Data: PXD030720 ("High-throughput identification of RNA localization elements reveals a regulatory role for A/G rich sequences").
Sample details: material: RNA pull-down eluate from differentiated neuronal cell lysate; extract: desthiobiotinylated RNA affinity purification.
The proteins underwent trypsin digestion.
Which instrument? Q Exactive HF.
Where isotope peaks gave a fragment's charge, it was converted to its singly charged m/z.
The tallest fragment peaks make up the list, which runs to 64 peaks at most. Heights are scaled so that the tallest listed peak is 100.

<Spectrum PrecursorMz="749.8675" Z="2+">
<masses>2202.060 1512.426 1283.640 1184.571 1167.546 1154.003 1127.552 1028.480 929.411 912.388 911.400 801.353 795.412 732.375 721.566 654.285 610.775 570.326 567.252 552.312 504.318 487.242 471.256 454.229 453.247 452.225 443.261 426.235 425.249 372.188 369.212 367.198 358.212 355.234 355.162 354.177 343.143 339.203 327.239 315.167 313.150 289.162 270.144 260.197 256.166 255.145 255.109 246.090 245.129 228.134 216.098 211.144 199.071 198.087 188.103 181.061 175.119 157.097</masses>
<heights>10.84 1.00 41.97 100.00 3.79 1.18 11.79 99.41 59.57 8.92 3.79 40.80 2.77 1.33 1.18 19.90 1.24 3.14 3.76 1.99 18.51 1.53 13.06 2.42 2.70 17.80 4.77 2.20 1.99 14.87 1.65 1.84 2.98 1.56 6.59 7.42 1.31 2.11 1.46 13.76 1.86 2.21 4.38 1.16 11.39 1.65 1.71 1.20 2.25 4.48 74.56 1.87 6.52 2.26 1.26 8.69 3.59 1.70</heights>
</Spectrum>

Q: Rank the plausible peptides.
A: SQVGVVQFSDYNR 99%

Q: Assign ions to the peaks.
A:
- 157.10: internal-VG
- 175.12: y1
- 188.10: a2
- 198.09: b2-18
- 199.07: b2-17
- 216.10: b2
- 228.13: internal-QV
- 256.17: internal-VGV
- 289.16: y2
- 315.17: b3
- 354.18: b4-18
- 355.16: b4-17
- 355.23: internal-VGVV
- 372.19: b4
- 443.26: a5
- 452.23: y3
- 453.25: b5-18
- 454.23: b5-17
- 471.26: b5
- 552.31: b6-18
- 567.25: y4
- 570.33: b6
- 654.29: y5
- 801.35: y6
- 911.40: y7-18
- 912.39: y7-17
- 929.41: y7
- 1028.48: y8
- 1127.55: y9
- 1167.55: y10-17
- 1184.57: y10
- 1283.64: y11

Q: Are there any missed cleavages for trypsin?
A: None were missed.